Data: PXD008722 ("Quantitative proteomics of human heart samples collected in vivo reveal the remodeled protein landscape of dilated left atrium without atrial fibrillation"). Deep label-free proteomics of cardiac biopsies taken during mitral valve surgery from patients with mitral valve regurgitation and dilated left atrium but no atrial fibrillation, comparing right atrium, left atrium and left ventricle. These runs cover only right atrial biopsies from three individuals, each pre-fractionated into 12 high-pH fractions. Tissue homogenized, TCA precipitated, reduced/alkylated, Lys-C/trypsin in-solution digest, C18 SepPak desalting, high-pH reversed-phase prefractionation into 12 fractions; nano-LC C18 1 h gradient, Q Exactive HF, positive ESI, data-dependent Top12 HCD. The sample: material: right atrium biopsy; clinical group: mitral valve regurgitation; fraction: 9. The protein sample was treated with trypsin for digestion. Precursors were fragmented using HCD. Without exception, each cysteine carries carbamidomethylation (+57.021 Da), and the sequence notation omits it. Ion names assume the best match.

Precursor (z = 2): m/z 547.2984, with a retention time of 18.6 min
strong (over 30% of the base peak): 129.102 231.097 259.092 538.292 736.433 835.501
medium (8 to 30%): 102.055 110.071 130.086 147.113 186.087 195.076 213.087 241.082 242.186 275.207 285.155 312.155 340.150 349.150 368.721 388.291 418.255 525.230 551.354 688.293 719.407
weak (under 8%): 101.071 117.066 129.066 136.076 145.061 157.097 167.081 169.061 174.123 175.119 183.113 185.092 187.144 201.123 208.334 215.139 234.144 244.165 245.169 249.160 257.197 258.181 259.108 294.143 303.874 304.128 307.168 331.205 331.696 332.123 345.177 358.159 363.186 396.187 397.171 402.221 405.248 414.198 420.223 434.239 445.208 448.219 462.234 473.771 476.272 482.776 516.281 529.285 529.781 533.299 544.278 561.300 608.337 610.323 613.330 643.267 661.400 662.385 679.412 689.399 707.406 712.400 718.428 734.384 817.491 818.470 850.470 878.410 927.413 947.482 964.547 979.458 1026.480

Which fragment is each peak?
147.113 → y1+
275.207 → y2+
388.291 → y3+
551.354 → y4+
679.412 → y5+
736.433 → y6+
368.721 → y6++
835.501 → y7+
418.255 → y7++
964.547 → y8+
482.776 → y8++
259.092 → b2+
358.159 → b3+
947.482 → b8+
129.102 → y1-H2O+
130.086 → y1-NH3+
257.197 → y2-H2O+
258.181 → y2-NH3+
662.385 → y5-NH3+
331.696 → y5-NH3++
719.407 → y6-NH3+
818.470 → y7-NH3+
473.771 → y8-H2O++
241.082 → b2-H2O+
340.150 → b3-H2O+
397.171 → b4-H2O+
525.230 → b5-H2O+
688.293 → b6-H2O+
102.055 → a1+
231.097 → a2+
538.292 → parent-H2O++
157.097 → internal VG
186.087 → internal GQ
242.186 → internal LK
285.155 → internal VGQ
349.150 → internal GQY
405.248 → internal YLK
414.198 → internal EVGQ
448.219 → internal VGQY
462.234 → internal GQYL
101.071 → imm. Q
136.076 → imm. Y

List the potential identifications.
EEVGQYLKK
Chance of being right: 99%
Likely also present: SGSSTHQLEVHIESK (3+), giving b2+ 145.061, y2+ 234.144, y3+ 363.186, y4+ 476.272, y5+ 613.330, y6+ 712.400, b9+ 927.413, b10+ 1026.480